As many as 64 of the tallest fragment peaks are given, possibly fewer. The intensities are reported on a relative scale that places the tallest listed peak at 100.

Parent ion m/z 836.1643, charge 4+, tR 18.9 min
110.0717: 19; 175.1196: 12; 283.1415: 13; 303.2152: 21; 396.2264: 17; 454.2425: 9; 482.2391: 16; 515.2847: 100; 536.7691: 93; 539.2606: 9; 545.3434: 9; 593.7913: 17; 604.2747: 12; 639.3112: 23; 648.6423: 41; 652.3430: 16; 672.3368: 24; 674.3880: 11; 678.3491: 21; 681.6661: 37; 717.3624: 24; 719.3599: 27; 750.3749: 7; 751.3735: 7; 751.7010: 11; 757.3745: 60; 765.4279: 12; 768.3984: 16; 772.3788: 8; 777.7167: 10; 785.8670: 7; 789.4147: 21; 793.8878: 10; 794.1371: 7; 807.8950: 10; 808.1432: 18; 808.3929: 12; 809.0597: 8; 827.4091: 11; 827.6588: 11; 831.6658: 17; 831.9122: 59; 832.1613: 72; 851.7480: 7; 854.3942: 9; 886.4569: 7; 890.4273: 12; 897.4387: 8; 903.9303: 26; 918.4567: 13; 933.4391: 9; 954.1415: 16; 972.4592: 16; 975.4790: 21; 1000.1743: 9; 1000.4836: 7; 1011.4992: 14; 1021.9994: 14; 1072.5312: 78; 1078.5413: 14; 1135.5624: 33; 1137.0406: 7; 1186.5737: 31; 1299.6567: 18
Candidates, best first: {"IGSSHGIIMDNSDKDHVHVLNPGEDEIEKR": "confident"}
Elemental formula: C140H225N43O50S; Mass error: +5.2 ppm; Intensity explained: 73%; Backbone bonds with an ion: 20 of 29; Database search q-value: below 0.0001; From protein: Uncharacterized protein (MMP0760, Q6LZ69); Protein's organism: Methanococcus maripaludis; Measured neutral mass: 3340.628 Da
Peak annotations:
| m/z | ion |
|---|---|
| 110.0717 | immonium H |
| 175.1196 | y1 |
| 303.2152 | y2 |
| 454.2425 | a5 |
| 482.2391 | b5 |
| 536.7691 | y9^2 |
| 539.2606 | b6 |
| 545.3434 | y4 |
| 593.7913 | y10^2 |
| 648.6423 | b18^3 |
| 652.3430 | b7 |
| 674.3880 | y5 |
| 681.6661 | b19^3 |
| 719.3599 | b20^3 |
| 757.3745 | b21^3 |
| 765.4279 | b8 |
| 768.3984 | y13^2 |
| 777.7167 | y20^3 |
| 785.8670 | b15^2 |
| 789.4147 | y6 |
| 807.8950 | y29^4 |
| 808.1432 | y29^4+i |
| 808.3929 | y29^4+2i |
| 831.6658 | prec-H2O^4 |
| 831.9122 | prec-NH3^4 |
| 832.1613 | prec-NH3^4+i |
| 851.7480 | b24^3 |
| 854.3942 | b16^2 |
| 886.4569 | y15^2 |
| 897.4387 | y23^3 |
| 903.9303 | b17^2 |
| 918.4567 | y7 |
| 954.1415 | y25^3 |
| 972.4592 | b18^2 |
| 975.4790 | y8 |
| 1011.4992 | b10 |
| 1021.9994 | b19^2 |
| 1072.5312 | y9 |
| 1078.5413 | b20^2 |
| 1135.5624 | b21^2 |
| 1186.5737 | y10 |
| 1299.6567 | y11 |

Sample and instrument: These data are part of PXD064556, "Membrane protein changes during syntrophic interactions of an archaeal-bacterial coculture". The study covers Nitratidesulfovibrio vulgaris str. Hildenborough and Methanococcus maripaludis S2. Sample details: material: whole cells; medium: CCMA medium, anaerobic, 37 °C; time: stationary phase. The enzyme used for digestion was trypsin. Mass spectrometer: Orbitrap Exploris 480. Fragmentation method: HCD.